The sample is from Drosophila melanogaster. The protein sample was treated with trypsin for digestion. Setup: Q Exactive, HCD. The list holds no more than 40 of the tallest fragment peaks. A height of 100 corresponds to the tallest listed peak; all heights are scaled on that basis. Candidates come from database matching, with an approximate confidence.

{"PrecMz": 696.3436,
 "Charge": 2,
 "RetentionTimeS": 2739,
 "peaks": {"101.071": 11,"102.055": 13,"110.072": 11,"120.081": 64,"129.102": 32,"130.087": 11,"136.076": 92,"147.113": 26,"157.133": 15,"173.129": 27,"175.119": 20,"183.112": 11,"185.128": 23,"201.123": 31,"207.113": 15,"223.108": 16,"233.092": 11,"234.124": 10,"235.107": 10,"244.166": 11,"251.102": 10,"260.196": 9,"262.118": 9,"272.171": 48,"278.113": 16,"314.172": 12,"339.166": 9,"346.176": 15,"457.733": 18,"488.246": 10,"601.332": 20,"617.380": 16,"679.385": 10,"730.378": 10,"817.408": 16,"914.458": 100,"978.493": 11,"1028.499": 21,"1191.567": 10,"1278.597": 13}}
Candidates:
* ISYNPSELSEPR, probability 0.99
PTMs: none
Elemental formula: C60H94N16O22
Calculated mass: 1390.6729 Da
Matched intensity: 63%
Cleavages seen: 10 of 11
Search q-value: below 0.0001
Peak identities: y1 at 175.119, y2 at 272.171, y4 at 488.246, y5 at 601.332, y6 at 730.378, y7 at 817.408, y8 at 914.458, y8^2+ at 457.733, y9 at 1028.499, y10 at 1191.567, y11 at 1278.597, b2 at 201.123, b2-18 at 183.112, b3-18 at 346.176, a2 at 173.129, internal SY-28 at 223.108, internal SY-18 at 233.092, internal SY at 251.102, internal YN at 278.113, immonium E at 102.055, immonium Y at 136.076